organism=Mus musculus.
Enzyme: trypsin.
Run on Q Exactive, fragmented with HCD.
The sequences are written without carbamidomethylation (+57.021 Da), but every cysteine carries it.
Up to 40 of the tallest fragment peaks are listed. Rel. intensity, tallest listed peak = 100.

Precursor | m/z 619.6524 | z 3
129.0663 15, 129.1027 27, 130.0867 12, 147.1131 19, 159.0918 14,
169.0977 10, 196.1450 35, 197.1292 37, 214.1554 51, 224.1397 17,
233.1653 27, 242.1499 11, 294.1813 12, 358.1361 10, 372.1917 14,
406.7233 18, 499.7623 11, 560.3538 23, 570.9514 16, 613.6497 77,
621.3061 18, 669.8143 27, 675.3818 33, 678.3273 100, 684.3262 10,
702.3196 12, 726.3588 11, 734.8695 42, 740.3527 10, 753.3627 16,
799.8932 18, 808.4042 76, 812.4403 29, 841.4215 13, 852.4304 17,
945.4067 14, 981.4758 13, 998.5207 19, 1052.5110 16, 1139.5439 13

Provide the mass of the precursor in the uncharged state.
Evaluating 3 × (m/z − 1.00728) gives 1855.935 Da.

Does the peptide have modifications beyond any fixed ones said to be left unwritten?
Modifications to report: none.

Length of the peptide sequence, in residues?
A total of 15 residues.

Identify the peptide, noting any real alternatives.
QIFINNEWHDAVSRK
Conf.: 0.99
Lower-ranked matches: n/a

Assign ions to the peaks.
129.1027 y1-H2O, 130.0867 y1-NH3, 147.1131 y1, 159.0918 imm W, 214.1554 a2, 224.1397 b2-H2O, 242.1499 b2, 358.1361 internal-NNE, 372.1917 b3-NH3, 406.7233 y7++, 499.7623 y8++, 560.3538 y5, 613.6497 prec-H2O+++, 621.3061 y10++, 669.8143 y11-NH3++, 675.3818 y6, 678.3273 y11++, 726.3588 y12-NH3++, 734.8695 y12++, 799.8932 y13-NH3++, 808.4042 y13++, 812.4403 y7, 841.4215 b7-H2O, 998.5207 y8